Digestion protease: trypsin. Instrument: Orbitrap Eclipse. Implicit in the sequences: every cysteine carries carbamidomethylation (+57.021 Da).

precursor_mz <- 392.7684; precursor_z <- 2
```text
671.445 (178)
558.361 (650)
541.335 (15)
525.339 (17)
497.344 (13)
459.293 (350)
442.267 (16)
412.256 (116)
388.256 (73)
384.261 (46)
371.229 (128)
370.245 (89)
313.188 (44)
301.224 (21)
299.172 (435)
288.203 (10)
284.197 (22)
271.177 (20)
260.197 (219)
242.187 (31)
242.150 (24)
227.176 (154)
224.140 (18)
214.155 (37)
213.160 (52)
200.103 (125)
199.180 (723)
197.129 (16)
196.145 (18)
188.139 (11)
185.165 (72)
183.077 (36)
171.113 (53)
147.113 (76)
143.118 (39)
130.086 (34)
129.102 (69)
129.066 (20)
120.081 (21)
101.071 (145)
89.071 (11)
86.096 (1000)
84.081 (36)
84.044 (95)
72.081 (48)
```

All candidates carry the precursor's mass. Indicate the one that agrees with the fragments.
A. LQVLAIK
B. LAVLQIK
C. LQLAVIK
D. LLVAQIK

Answer: D, LLVAQIK.

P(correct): 99%
Fragment annotation: imm. L/I (86.096); a2 (199.180); y5 (558.361); internal-VAQ (299.172); y4 (459.293); y2 (260.197); y6 (671.445); b2 (227.176); imm. Q (101.071); y3-NH3 (371.229); internal-AQ (200.103); internal-LVAQ (412.256); imm. Q-NH3 (84.044); y3-H2O (370.245); y1 (147.113); y3 (388.256); internal-LV-CO (185.165); y1-H2O (129.102); internal-VA (171.113); internal-LV (213.160); imm. V (72.081); internal-AQI (313.188); internal-VA-CO (143.118); internal-QI-CO (214.155); imm. K-NH3 (84.081); y1-NH3 (130.086); y2-H2O (242.187); internal-QI (242.150); internal-LVA (284.197); b5 (525.339); y4-NH3 (442.267); y5-NH3 (541.335); a5 (497.344)